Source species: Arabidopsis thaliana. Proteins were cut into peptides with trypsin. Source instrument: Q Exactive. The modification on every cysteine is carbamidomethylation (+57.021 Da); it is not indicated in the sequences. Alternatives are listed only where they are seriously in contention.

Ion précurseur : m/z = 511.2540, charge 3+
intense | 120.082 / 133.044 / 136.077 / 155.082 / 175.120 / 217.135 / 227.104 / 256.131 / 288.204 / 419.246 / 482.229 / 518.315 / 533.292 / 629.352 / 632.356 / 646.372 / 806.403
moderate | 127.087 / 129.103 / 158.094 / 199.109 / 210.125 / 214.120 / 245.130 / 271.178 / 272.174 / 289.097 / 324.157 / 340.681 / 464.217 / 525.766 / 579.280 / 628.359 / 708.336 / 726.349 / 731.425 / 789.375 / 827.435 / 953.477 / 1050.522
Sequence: GPTPEPFCQVMLR - almost certain
Modified residues: only the fixed ones
Molecular formula: C67H106N18O19S2
Calculated monoisotopic mass: 1530.7323 Da
Matched intensity: 86%
Backbone bonds with an ion: 10 of 12
Peak annotations: 120.08 -> F immonium, 127.09 -> a2, 133.04 -> C(cam) immonium, 155.08 -> b2, 158.09 -> y1-NH3, 175.12 -> y1, 199.11 -> int(PT), 210.13 -> y3++, 217.14 -> int(PF-CO), 227.10 -> int(PE), 245.13 -> int(PF), 256.13 -> b3, 271.18 -> y2-NH3, 288.20 -> y2, 289.10 -> int(CQ), 324.16 -> int(PEP), 419.25 -> y3, 464.22 -> b5-H2O, 482.23 -> b5, 518.32 -> y4, 525.77 -> y8++, 579.28 -> b6, 629.35 -> y5-NH3, 646.37 -> y5, 708.34 -> b7-H2O, 726.35 -> b7, 789.38 -> y6-NH3, 806.40 -> y6, 953.48 -> y7, 1050.52 -> y8